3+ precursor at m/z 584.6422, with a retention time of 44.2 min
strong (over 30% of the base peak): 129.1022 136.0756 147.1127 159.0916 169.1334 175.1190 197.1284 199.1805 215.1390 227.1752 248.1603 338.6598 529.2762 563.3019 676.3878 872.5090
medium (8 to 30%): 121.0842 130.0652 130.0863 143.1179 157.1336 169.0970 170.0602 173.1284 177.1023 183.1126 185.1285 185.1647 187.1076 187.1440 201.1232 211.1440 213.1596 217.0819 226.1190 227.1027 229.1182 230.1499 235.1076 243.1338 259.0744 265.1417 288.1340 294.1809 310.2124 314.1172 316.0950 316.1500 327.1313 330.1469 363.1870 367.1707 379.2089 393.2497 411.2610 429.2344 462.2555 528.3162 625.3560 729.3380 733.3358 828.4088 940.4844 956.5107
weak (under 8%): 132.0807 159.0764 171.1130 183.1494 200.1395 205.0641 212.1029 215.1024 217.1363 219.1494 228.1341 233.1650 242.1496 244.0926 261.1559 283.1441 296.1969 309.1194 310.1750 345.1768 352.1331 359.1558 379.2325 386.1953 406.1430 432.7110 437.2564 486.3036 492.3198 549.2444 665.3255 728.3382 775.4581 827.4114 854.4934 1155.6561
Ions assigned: 147.1127 -> y1 +K | 248.1603 -> y2 +T | 363.1870 -> y3 +D | 462.2555 -> y4 +V | 563.3019 -> y5 +T | 676.3878 -> y6 +I | 775.4581 -> y7 +V | 872.5090 -> y8 +P | 288.1340 -> b2 +WT | 529.2762 -> b4 +LQ | 733.3358 -> b6 +M(ox)G | 129.1022 -> y1-H2O | 130.0863 -> y1-NH3 | 230.1499 -> y2-H2O | 345.1768 -> y3-H2O | 854.4934 -> y8-H2O | 310.2124 -> internal PVI | 316.1500 -> internal TVD | 352.1331 -> internal M(ox)GF | 411.2610 -> internal PVIT | 429.2344 -> internal ITVD | 625.3560 -> internal PVITVD | 159.0916 -> imm. W
Best candidate: WTLQM(ox)GFPVITVDTK (confident)
Mods: oxidation on M5 | Share of listed intensity explained: 35% | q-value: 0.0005 | Precursor neutral mass: 1750.905 Da | Order not shown by the fragments: W1-T2, L3-Q4, M5-G6

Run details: Proteins were subjected to digestion with trypsin. Measured on Q Exactive (HCD).